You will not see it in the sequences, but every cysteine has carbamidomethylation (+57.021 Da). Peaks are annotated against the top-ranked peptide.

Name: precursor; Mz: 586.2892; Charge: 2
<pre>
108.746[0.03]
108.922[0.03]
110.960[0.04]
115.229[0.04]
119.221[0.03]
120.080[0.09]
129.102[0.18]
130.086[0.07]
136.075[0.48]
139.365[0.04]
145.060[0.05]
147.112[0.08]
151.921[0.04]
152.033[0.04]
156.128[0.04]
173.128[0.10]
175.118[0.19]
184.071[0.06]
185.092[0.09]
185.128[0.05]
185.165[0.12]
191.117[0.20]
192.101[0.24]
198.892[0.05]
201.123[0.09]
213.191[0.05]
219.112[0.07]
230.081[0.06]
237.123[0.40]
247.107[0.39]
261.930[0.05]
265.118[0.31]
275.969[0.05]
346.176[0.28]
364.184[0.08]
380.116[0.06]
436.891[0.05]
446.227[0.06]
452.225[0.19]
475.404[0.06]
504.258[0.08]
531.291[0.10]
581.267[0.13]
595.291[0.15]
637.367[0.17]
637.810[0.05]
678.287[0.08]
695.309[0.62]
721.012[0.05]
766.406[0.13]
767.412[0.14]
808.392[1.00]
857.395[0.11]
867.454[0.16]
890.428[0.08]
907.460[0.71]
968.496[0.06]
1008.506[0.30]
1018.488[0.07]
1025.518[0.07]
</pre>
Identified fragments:
808.392 y6
907.460 y7
695.309 y5
136.075 imm. Y
237.123 a2
247.107 b2-18
265.118 b2
1008.506 y8
346.176 b3-18
175.118 y1
452.225 y3
581.267 y4
173.128 TV-28 internal
201.123 TV internal
890.428 y7-17
678.287 y5-17
364.184 b3
Ranked matches:
1) YTVLNEYNR [99%]
Mods: none | Chemical formula: C52H78N14O17 | Calculated mass: 1170.5669 Da | Mass error: -2.6 ppm | Cleavages seen: 7 of 8 | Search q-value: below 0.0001 | Measured neutral mass: 1170.564 Da | Residues the ladder does not order: Y7-N8
Probably co-isolated: GSGTTETFTIR, charge 2, m/z 585.29; its peaks: b2 145.060, y5 637.367, y6 766.406, y7 867.454, y8 968.496, y9 1025.518

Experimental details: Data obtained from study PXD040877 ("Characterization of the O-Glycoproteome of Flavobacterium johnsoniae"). Biological source: Flavobacterium johnsoniae UW101. Sample conditions: strain: UW101; extract: SDS-PAGE gel bands, trypsin digest. Digestion of the proteins employed trypsin. These spectra were measured on Orbitrap Fusion Lumos.